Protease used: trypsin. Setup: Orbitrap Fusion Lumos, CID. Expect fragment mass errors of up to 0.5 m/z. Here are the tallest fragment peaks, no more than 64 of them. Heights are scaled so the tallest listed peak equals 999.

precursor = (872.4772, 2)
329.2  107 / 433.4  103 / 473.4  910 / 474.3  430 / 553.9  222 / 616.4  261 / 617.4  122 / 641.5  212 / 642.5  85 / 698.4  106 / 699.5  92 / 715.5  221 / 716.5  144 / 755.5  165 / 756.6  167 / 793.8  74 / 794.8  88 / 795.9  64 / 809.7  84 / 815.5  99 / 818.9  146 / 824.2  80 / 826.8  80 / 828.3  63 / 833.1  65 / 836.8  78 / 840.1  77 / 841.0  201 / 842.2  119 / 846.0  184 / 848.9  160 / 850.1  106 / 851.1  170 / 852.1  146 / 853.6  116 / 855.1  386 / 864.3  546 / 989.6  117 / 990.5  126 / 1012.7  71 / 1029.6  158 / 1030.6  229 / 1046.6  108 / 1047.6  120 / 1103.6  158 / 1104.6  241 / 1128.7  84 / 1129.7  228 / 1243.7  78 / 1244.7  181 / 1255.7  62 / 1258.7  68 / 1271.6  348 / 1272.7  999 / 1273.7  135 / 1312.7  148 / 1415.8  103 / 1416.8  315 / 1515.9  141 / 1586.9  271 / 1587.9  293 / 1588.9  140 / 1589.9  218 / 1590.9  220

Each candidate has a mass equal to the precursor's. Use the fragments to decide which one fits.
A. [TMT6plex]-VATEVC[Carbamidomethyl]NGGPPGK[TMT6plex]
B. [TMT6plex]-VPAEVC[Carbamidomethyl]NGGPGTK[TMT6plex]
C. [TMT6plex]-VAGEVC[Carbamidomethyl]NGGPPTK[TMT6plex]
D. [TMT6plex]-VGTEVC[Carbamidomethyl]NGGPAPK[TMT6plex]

Answer: D
Matching the b and y ions to the spectrum gives 5 for A, 2 for B, 2 for C and 14 for D.

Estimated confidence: very strong, 99%
Peak annotations: 329.2 -> b1; 473.4 -> y2; 616.4 -> b4; 617.4 -> b4 M+1; 641.5 -> y4; 642.5 -> y4 M+1; 698.4 -> y5; 715.5 -> b5; 755.5 -> y6; 989.6 -> b7; 1012.7 -> y8-NH3; 1029.6 -> y8; 1046.6 -> b8; 1103.6 -> b9; 1128.7 -> y9; 1243.7 -> a11; 1271.6 -> b11; 1415.8 -> y12